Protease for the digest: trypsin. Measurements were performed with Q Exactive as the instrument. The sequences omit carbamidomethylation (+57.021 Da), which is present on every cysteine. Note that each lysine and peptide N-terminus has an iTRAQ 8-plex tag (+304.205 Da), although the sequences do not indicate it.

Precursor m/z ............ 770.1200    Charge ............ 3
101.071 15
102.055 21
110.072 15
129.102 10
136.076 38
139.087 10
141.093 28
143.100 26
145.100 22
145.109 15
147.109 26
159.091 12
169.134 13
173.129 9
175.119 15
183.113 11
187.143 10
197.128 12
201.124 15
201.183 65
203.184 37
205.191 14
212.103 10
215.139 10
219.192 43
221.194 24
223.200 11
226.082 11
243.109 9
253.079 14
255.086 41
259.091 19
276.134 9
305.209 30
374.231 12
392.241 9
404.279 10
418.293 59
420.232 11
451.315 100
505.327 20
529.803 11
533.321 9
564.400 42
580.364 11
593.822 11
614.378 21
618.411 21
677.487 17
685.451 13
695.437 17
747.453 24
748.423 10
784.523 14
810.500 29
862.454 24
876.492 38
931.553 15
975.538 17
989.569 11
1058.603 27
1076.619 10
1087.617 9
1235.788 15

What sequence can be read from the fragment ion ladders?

Converting the precursor at m/z 770.1200 (3+) to neutral mass gives 2307.338 Da.

Starting from water plus a proton (19.018), the y series reads from the C-terminus:
y1 451.315: +432.297 = K(+304.21)
y2 564.400: +113.085 = L/I
y3 677.487: +113.087 = L/I
MH+ - last y ion: 1630.86 = residues left unassigned

b ladder, starting at 1.007 for a proton, read from the N-terminus:
b1 392.241: +391.234 = S with the terminal +304.21
b2 505.327: +113.086 = L/I
b3 618.411: +113.084 = L/I
b4 747.453: +129.042 = E
b5 876.492: +129.039 = E
b6 989.569: +113.077 = L/I
b7 1076.619: +87.050 = S

Across the two ladders, b 1076.619 to the complement of y 677.487: 555.25 = residues left unassigned

Putting the steps together: SLLEELS(555.25 Da)LLK. This is not a full sequence. I and L are not distinguished.

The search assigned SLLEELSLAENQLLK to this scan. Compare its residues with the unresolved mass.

Gap 555.25 -> LAENQ (555.265)
Peptide mass: 2307.351 Da (calculated).

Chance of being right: 99%
Peak annotations: 101.071 = Imm-Q; 102.055 = Imm-E; 305.209 = intact tag; 392.241 = b1+; 451.315 = y1+; 505.327 = b2+; 564.400 = y2+; 618.411 = b3+; 677.487 = y3+; 747.453 = b4+; 876.492 = b5+; 989.569 = b6+; 1058.603 = b7-H2O+; 1076.619 = b7+